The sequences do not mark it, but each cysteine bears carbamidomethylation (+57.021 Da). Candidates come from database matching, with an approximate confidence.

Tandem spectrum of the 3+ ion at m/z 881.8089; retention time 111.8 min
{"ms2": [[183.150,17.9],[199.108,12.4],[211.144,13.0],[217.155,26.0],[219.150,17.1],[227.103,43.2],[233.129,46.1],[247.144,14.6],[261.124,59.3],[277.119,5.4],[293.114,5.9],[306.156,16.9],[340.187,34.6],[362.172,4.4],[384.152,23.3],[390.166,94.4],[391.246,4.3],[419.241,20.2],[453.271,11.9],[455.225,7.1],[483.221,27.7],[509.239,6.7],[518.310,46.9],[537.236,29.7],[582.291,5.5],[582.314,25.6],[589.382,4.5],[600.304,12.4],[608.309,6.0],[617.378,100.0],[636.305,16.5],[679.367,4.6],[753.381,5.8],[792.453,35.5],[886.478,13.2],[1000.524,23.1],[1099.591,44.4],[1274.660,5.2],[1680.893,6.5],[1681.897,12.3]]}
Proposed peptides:
- PAHIVVPGDNVPELLEPIPYEFVV, high, 90%
Modified residues: none | Chemical formula: C126H191N27O35 | Error: +2.0 ppm | Intensity explained: 66% | Backbone bonds with an ion: 10 of 23 | Precursor neutral mass: 2642.405 Da
Assigned peaks: 217.155 -> y2; 753.381 -> y6; 306.156 -> b3; 419.241 -> b4; 518.310 -> b5; 617.378 -> b6; 886.478 -> b9; 1000.524 -> b10; 1099.591 -> b11; 1680.893 -> b16; 391.246 -> a4; 589.382 -> a6; 340.187 -> int PEL; 384.152 -> int PGDN; 390.166 -> int PYE; 453.271 -> int PELL; 483.221 -> int PGDNV; 537.236 -> int PYEF; 582.314 -> int PELLE; 600.304 -> int PIPYE; 636.305 -> int PYEFV; 679.367 -> int PELLEP; 1681.897 -> b16 iso1

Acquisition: Digestion: trypsin. Spectra from Q Exactive.